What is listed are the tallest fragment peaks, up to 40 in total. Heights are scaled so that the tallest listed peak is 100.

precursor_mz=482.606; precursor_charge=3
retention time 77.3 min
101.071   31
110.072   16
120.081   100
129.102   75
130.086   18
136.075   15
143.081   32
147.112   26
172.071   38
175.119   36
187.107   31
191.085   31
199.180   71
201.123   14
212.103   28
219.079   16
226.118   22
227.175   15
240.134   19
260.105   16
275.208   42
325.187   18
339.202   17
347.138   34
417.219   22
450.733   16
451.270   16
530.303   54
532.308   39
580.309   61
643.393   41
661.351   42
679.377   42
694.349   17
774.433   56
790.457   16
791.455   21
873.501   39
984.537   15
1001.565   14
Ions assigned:
y1	147.112
y2	275.208
y5	532.308
y6	661.351
y7	774.433
y8	873.501
y9	1001.565
b2	227.175
y1-18	129.102
y1-17	130.086
y3-17(2+)	187.107
y9-17	984.537
a2	199.180
int SMQ	347.138
Imm-Q	101.071
Candidate sequences:
1. ILSMQVLEAADKK (confident)
Theoretical neutral mass: 1444.7960 Da | Explained intensity: 43% | Cleavages seen: 8 of 12 | Residues the ladder does not order: S3-M4, A9-D11

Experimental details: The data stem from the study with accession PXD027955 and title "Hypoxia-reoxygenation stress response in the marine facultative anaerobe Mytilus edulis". This one is from Mytilus edulis. Sample conditions: material: digestive gland mitochondria; extract: phosphoprotein enrichment; treatment: hypoxia-reoxygenation (10 min anoxia, 15 min reoxygenation). Digestion: trypsin. The spectra were recorded on Q Exactive.